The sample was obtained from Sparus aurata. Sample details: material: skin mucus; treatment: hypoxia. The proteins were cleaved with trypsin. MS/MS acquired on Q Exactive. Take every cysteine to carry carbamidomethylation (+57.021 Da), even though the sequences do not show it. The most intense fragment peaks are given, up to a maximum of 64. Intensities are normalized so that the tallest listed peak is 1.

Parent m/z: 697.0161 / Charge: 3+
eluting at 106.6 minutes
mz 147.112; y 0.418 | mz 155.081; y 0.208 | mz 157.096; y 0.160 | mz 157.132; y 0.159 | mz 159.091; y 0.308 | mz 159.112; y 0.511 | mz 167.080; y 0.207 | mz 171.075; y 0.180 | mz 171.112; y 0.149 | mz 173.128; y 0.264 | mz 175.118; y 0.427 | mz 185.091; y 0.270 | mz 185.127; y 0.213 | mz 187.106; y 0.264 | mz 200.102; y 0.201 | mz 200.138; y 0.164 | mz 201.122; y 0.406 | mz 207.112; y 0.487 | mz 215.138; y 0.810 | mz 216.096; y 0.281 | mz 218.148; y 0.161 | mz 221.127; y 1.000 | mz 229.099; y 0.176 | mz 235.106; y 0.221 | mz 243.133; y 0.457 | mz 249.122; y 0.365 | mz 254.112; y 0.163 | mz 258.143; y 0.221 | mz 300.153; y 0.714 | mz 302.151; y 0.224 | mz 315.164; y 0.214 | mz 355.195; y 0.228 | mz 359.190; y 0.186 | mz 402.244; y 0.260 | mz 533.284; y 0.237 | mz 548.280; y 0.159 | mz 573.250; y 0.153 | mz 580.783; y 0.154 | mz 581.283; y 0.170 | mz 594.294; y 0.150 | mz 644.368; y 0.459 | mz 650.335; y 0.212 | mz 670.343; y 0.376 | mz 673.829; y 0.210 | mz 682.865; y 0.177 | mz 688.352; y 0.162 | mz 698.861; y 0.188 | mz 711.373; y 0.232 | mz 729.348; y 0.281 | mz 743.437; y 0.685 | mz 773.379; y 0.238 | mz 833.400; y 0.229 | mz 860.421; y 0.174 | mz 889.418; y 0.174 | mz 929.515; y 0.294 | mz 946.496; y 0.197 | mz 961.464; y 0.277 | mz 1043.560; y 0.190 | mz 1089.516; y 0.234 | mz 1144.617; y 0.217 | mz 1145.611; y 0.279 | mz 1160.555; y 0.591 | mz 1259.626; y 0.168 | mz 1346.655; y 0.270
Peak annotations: 175.118 = y1 +R | 402.244 = y4 +AGV | 533.284 = y5 +M | 670.343 = y6 +H | 833.400 = y7 +Y | 961.464 = y8 +Q | 1089.516 = y9 +Q | 1160.555 = y10 +A | 580.783 = y10^2 | 1259.626 = y11 +V | 1346.655 = y12 +S | 673.829 = y12^2 | 773.379 = y14^2 +AQ | 243.133 = b2 +LE | 300.153 = b3 +G | 729.348 = y13-NH3^2 | 215.138 = a2 | 258.143 = SVA internal | 302.151 = GML internal | 315.164 = QSV internal | 581.283 = y10^2 13C
Candidate sequences: {"LEGMLAQSVAQQYHMAGVR": "99%"}
Formula: C89H145N27O27S2
Calculated mass: 2088.0245 Da
Intensity explained: 37%
Backbone bonds with an ion: 13 of 18
Source protein: Methylosome subunit pICln (CLNS1A, A0A671UA57)
Location: 200-218
Species: Sparus aurata
Measured neutral mass: 2088.026 Da
Order taken from the database: L1-E2, M4-L5, A6-Q7, A16-V18